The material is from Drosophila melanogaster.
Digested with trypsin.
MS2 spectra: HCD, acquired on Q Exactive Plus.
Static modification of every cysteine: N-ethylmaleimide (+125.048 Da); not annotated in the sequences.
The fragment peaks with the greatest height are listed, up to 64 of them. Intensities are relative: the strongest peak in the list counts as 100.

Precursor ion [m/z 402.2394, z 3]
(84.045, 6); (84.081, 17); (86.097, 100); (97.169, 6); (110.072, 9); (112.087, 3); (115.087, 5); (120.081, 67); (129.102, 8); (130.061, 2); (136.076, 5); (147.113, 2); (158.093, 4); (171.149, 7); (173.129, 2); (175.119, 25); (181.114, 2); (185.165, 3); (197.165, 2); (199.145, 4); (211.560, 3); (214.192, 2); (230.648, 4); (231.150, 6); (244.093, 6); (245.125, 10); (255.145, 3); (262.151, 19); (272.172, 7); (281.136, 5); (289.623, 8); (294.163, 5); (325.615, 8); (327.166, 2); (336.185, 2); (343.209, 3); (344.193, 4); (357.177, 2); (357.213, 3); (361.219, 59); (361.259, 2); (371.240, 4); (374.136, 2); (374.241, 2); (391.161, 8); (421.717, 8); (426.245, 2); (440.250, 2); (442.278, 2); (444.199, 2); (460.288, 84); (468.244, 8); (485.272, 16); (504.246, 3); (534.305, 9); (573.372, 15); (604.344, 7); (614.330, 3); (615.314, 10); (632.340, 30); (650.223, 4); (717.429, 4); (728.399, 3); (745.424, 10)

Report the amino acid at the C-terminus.
Residue: arginine (R).

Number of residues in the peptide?
Number of residues: 10.

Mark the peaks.
175.119 [y1 +R], 262.151 [y2 +S], 361.219 [y3 +V], 181.114 [y3++], 460.288 [y4 +V], 230.648 [y4++], 573.372 [y5 +L], 357.213 [b3 +KID], 485.272 [b4 +Q], 632.340 [b5 +F], 745.424 [b6 +L], 158.093 [y1-NH3], 245.125 [y2-NH3], 343.209 [y3-H2O], 344.193 [y3-NH3], 442.278 [y4-H2O], 468.244 [b4-NH3], 614.330 [b5-H2O], 615.314 [b5-NH3], 728.399 [b6-NH3], 214.192 [a2], 604.344 [a5], 717.429 [a6], 171.149 [int(VV-CO)], 199.145 [int(VV)], 244.093 [int(DQ)], 357.177 [int(IDQ)], 391.161 [int(DQF)], 504.246 [int(IDQF)], 84.045 [immonium Q-NH3], 84.081 [immonium K-NH3], 86.097 [immonium L/I], 112.087 [immonium R-NH3], 120.081 [immonium F]

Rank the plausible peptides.
KIDQFLVVSR 99%

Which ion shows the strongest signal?
m/z 86.097, ion immonium L/I, the immonium ion of leucine or isoleucine.

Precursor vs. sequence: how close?
From the calculated m/z, 402.2398, an error of -1.0 ppm follows.

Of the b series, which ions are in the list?
b3, b4, b5 and b6.